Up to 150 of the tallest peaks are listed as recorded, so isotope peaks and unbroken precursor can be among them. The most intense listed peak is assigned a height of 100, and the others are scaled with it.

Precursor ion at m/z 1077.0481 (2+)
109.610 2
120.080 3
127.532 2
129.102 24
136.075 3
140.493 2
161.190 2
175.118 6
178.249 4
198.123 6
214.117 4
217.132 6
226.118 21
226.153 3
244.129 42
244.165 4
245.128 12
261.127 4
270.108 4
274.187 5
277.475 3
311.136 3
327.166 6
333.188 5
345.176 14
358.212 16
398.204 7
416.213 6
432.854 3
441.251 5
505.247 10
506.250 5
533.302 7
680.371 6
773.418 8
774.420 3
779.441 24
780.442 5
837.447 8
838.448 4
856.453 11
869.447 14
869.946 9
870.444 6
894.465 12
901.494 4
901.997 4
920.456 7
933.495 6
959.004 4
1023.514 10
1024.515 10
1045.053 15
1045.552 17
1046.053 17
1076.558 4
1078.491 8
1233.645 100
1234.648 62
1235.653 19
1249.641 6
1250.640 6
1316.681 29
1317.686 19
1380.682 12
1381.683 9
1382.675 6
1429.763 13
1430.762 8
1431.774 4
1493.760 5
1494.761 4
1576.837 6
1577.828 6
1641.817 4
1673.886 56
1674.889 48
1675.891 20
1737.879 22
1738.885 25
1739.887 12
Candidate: ATDKPFLM[+15.9949]PIEDVFSITGR, confident
Chemical formula: C97H153N23O30S
Error: -2.7 ppm
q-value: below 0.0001
Species: Prevotella intermedia
Order not fixed by the main ion series: A1-D3, P5-F6, P9-I10, S15-I16, T17-G18
Interpreted peaks: 120.080 (F immonium); 175.118 (y1); 217.132 (internal-PF-CO); 226.153 (internal-KP); 244.129 (internal-DK); 245.128 (internal-PF); 261.127 (internal-LM[+15.9949]); 270.108 (b3-H2O); 327.166 (internal-TDK-H2O); 333.188 (y3); 345.176 (internal-TDK); 358.212 (internal-PFL); 398.204 (b4-H2O); 416.213 (b4); 505.247 (internal-PFLM[+15.9949]); 506.250 (internal-PFLM[+15.9949] iso1); 533.302 (y5); 680.371 (y6); 773.418 (b7); 774.420 (b7 iso1); 779.441 (y7); 780.442 (y7 iso1); 837.447 (y15-CH4SO^2+); 856.453 (b8-CH4SO); 869.447 (y15^2+); 869.946 (y15^2+ iso1); 870.444 (y15^2+ iso2); 894.465 (y8); 901.494 (y16-CH4SO^2+); 901.997 (y16-CH4SO^2+ iso1); 920.456 (b8); 933.495 (y16^2+); 1023.514 (y9); 1024.515 (y9 iso1); 1045.053 (p-CH4SO^2+); 1045.552 (p-CH4SO^2+ iso1); 1046.053 (p-CH4SO^2+ iso2); 1233.645 (y11); 1234.648 (y11 iso1); 1235.653 (y11 iso2); 1316.681 (y12-CH4SO); 1317.686 (y12-CH4SO iso1); 1380.682 (y12); 1381.683 (y12 iso1); 1382.675 (y12 iso2); 1429.763 (y13-CH4SO); 1430.762 (y13-CH4SO iso1); 1431.774 (y13-CH4SO iso2); 1493.760 (y13); 1494.761 (y13 iso1); 1576.837 (y14-CH4SO); 1577.828 (y14-CH4SO iso1); 1673.886 (y15-CH4SO); 1674.889 (y15-CH4SO iso1); 1675.891 (y15-CH4SO iso2); 1737.879 (y15); 1738.885 (y15 iso1); 1739.887 (y15 iso2)

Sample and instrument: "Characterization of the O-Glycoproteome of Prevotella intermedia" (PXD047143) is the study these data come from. The sample comes from Prevotella intermedia ATCC 25611 = DSM 20706. The sample: strain: ATCC 25611. Digestion: trypsin. The spectra were recorded on Orbitrap Fusion Lumos.